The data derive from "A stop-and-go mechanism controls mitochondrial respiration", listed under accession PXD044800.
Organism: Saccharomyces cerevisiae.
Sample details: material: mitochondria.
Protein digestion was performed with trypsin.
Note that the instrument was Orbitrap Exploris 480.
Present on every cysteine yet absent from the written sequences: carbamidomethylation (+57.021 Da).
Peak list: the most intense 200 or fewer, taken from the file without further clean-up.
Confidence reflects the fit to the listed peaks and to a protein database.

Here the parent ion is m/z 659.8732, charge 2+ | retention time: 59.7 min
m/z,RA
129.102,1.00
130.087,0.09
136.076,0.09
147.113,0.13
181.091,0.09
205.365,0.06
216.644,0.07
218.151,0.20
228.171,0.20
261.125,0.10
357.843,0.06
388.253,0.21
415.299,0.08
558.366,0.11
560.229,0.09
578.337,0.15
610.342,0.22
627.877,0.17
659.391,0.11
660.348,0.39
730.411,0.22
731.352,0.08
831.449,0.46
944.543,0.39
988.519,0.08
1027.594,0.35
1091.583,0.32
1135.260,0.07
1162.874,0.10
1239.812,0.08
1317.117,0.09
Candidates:
- VKM[+15.9949]LTGDAVGIAK [99%]
Mods: oxidation on M3
Elemental formula: C57H103N15O18S
Share of listed intensity explained: 57%
Taxon: Saccharomyces cerevisiae
Precursor neutral mass: 1317.732 Da
Residues the ladder does not order: L4-T5, G6-D7, A8-V9
Explained peaks: 129.102 y1-H2O | 944.543 y10 | 1091.583 y11 | 730.411 y8 | 610.342 y12++ | 388.253 y4 | 218.151 y2 | 228.171 b2 | 627.877 parent-CH4SO++ | 147.113 y1 | 558.366 y6 | 130.087 y1-NH3 | 988.519 b10